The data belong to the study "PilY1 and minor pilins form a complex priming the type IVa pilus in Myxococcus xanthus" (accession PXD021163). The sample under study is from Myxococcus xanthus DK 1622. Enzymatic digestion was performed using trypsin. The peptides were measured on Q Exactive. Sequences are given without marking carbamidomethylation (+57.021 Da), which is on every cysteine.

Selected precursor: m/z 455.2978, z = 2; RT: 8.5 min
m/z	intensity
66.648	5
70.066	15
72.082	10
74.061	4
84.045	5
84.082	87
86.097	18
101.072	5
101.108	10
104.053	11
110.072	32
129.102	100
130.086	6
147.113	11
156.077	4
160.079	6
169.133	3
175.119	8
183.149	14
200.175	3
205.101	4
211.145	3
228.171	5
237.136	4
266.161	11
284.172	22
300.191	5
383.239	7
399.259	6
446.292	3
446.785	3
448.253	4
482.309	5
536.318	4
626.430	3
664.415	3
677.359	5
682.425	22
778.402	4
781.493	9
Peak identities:
m/z 147.113: y1+ +K
m/z 284.172: y2+ +H
m/z 383.239: y3+ +V
m/z 482.309: y4+ +V
m/z 682.425: y6+ +TV
m/z 781.493: y7+ +V
m/z 228.171: b2+ +KV
m/z 626.430: b6+
m/z 129.102: y1-H2O+
m/z 130.086: y1-NH3+
m/z 266.161: y2-H2O+
m/z 664.415: y6-H2O+
m/z 211.145: b2-NH3+
m/z 101.108: a1+
m/z 200.175: a2+
m/z 446.292: parent-H2O++
m/z 446.785: parent-NH3++
m/z 300.191: internal VTV
m/z 399.259: internal VTVV
m/z 72.082: imm V
m/z 74.061: imm T
m/z 84.082: imm K-NH3
m/z 110.072: imm H
Best hit: KVTVVVHK [confident, 99%]
Formula: C42H76N12O10; Bonds covered: 6 of 7; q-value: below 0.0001